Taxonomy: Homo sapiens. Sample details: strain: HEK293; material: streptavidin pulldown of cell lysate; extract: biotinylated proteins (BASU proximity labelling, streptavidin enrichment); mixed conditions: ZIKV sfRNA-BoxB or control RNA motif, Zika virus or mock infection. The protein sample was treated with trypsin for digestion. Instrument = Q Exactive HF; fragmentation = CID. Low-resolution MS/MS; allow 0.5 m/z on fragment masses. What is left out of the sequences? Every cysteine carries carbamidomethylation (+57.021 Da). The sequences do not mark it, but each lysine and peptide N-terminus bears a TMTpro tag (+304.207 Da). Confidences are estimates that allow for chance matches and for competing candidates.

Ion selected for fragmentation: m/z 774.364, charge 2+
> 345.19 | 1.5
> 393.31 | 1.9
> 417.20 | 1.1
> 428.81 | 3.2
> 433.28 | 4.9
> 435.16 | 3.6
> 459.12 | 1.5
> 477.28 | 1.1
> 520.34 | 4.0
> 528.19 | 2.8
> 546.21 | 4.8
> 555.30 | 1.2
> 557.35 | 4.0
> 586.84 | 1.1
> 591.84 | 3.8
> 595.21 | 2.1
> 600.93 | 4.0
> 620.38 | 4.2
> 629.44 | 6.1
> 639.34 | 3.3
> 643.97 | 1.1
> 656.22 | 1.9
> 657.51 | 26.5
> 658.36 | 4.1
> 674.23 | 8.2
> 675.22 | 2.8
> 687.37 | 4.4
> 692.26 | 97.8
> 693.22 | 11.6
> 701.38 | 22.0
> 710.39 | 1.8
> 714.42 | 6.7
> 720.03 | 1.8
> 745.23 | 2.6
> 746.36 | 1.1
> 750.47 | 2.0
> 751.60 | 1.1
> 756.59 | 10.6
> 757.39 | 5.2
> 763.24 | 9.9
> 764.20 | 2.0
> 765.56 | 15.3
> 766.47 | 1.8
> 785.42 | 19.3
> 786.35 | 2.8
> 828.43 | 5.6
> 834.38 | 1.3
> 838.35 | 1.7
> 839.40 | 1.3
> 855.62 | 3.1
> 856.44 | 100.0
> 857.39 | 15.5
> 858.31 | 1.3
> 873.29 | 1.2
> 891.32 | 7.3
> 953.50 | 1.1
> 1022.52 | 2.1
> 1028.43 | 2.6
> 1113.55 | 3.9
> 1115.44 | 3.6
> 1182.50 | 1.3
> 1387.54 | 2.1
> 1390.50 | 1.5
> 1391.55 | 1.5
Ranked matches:
- QSHGAAPCSGGSQ, probability 0.99
Elemental formula: C55[13C]7H99N19[15N]2O23S | Share of listed intensity explained: 82% | Bonds covered: 9 of 12 | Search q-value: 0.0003 | Observed mass: 1546.713 Da | Order not fixed by the main ion series: S9-S12
Peak labels:
> 345.19 | 1.5 <?>
> 393.31 | 1.9 <?>
> 417.20 | 1.1 <?>
> 428.81 | 3.2 <b6 2+>
> 433.28 | 4.9 <b1>
> 435.16 | 3.6 <y5>
> 459.12 | 1.5 <?>
> 477.28 | 1.1 <?>
> 520.34 | 4.0 <b2>
> 528.19 | 2.8 <?>
> 546.21 | 4.8 <?>
> 555.30 | 1.2 <?>
> 557.35 | 4.0 <b8 2+>
> 586.84 | 1.1 <?>
> 591.84 | 3.8 <?>
> 595.21 | 2.1 <y6>
> 600.93 | 4.0 <?>
> 620.38 | 4.2 <?>
> 629.44 | 6.1 <?>
> 639.34 | 3.3 <b3-H2O>
> 643.97 | 1.1 <?>
> 656.22 | 1.9 <?>
> 657.51 | 26.5 <b3>
> 658.36 | 4.1 <b3 13C>
> 674.23 | 8.2 <y7-H2O>
> 675.22 | 2.8 <?>
> 687.37 | 4.4 <?>
> 692.26 | 97.8 <y7>
> 693.22 | 11.6 <y7 13C>
> 701.38 | 22.0 <b12 2+>
> 710.39 | 1.8 <?>
> 714.42 | 6.7 <b4>
> 720.03 | 1.8 <?>
> 745.23 | 2.6 <y8-H2O>
> 746.36 | 1.1 <?>
> 750.47 | 2.0 <?>
> 751.60 | 1.1 <?>
> 756.59 | 10.6 <?>
> 757.39 | 5.2 <?>
> 763.24 | 9.9 <y8>
> 764.20 | 2.0 <y8 13C>
> 765.56 | 15.3 <p-H2O 2+>
> 766.47 | 1.8 <?>
> 785.42 | 19.3 <b5>
> 786.35 | 2.8 <b5 13C>
> 828.43 | 5.6 <a6>
> 834.38 | 1.3 <?>
> 838.35 | 1.7 <?>
> 839.40 | 1.3 <?>
> 855.62 | 3.1 <?>
> 856.44 | 100.0 <b6>
> 857.39 | 15.5 <b6 13C>
> 858.31 | 1.3 <?>
> 873.29 | 1.2 <?>
> 891.32 | 7.3 <y10>
> 953.50 | 1.1 <b7>
> 1022.52 | 2.1 <?>
> 1028.43 | 2.6 <y11>
> 1113.55 | 3.9 <b8>
> 1115.44 | 3.6 <y12>
> 1182.50 | 1.3 <?>
> 1387.54 | 2.1 <?>
> 1390.50 | 1.5 <?>
> 1391.55 | 1.5 <?>